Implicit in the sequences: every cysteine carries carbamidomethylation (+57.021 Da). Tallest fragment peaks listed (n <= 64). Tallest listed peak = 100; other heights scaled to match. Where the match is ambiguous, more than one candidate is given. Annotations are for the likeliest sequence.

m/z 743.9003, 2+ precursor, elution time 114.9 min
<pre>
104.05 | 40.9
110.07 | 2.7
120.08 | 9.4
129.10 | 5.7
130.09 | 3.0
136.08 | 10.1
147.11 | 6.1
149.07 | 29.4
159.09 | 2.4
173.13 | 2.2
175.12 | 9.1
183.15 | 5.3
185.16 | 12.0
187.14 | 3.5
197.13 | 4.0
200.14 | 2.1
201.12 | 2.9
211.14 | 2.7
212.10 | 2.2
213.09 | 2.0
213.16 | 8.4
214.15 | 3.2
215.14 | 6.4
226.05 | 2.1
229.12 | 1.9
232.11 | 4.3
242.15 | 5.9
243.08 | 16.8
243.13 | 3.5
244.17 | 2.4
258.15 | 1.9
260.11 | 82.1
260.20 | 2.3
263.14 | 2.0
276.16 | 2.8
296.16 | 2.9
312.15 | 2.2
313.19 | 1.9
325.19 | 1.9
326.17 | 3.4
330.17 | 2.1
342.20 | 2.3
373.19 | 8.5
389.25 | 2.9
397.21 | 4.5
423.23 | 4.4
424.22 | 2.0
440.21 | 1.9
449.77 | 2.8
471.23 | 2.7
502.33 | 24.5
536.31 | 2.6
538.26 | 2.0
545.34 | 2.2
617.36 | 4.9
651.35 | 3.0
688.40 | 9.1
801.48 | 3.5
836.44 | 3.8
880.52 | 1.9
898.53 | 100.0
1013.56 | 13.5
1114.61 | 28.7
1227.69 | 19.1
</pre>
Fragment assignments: 120.08 is imm F | 129.10 is y1-H2O | 130.09 is y1-NH3 | 147.11 is y1 | 258.15 is y2-H2O | 296.16 is b3 | 423.23 is y3 | 424.22 is b4 | 536.31 is y4 | 538.26 is b5 | 617.36 is y5-H2O | 651.35 is b6 | 836.44 is y7
Best hit: (pyro)-QALQNLSNVLFEK
Match confidence: 0.90
Runners-up: none in contention
Mods: cyclisation to pyroglutamate on the N-terminus; Elemental formula: C67H107N17O21; Calculated mass: 1485.7827 Da; Intensity explained: 9%; Backbone bonds with an ion: 7 of 12; Measured neutral mass: 1485.786 Da; Residues the ladder does not order: Q1-L3, S7-V9, F11-E12

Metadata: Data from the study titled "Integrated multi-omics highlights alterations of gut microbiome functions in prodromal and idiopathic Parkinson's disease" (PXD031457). Multi-omics study (metagenomics, metatranscriptomics, metabolomics and metaproteomics) of fecal microbiomes from people with Parkinson's disease, people with idiopathic REM sleep behaviour disorder (a prodrome of Parkinson's disease) and healthy controls. These runs are label-free metaproteomics of stool samples, aimed at functional differences of the gut microbiome between the groups. Conditions of this sample: organism: human gut metagenome; material: feces. Proteins were digested with trypsin. Recorded on Q Exactive HF.